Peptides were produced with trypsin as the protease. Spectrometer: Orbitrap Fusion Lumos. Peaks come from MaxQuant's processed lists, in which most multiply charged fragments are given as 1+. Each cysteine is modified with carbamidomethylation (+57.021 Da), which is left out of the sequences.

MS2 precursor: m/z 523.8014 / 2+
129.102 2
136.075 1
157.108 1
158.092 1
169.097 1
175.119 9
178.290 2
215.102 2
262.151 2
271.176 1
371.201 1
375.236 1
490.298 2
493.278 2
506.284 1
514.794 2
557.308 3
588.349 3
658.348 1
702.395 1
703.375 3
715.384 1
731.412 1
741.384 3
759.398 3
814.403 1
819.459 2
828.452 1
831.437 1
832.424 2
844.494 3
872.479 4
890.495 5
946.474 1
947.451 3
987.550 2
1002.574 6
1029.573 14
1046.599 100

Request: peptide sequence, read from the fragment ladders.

The neutral mass of the precursor (m/z 523.8014, 2+) is 1045.588 Da.

The y series is read from the C-terminus and starts from water plus a proton (19.018):
y1 175.119: +156.101 = R
y(n) 490.298: +315.179 = unidentified residues
y(n) 819.459: +329.161 = unidentified residues
y(n) 890.495: +71.036 = A
From the final y ion to the whole peptide (MH+): 156.10 = R

b ions in order from the N-terminus, measured from a proton (1.007):
b(n) 557.308: +556.301 = unidentified residues
b(n) 658.348: +101.040 = T
b(n) 759.398: +101.050 = T
b(n) 872.479: +113.081 = L/I
Mass difference, last b ion to MH+ minus H2O: 156.11 = R

Result: RA[gap 329.161]TTLR, incomplete where a mass is shown. L = Leu or Ile.

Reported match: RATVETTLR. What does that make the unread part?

TVE accounts for the 329.161 gap (calc. 329.159).
Peptide mass: 1045.588 Da (calculated).

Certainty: 99%
Ions assigned: y1-H2O+ at 157.108, y1-NH3+ at 158.092, y1+ at 175.119, y2-NH3+ at 271.176, b7-H2O++ at 371.201, y4+ at 490.298, precursor-H2O++ at 514.794, b5+ at 557.308, b6+ at 658.348, b7-H2O+ at 741.384, b7+ at 759.398, y7+ at 819.459, a8+ at 844.494, b8+ at 872.479, y8+ at 890.495, precursor+ at 1046.599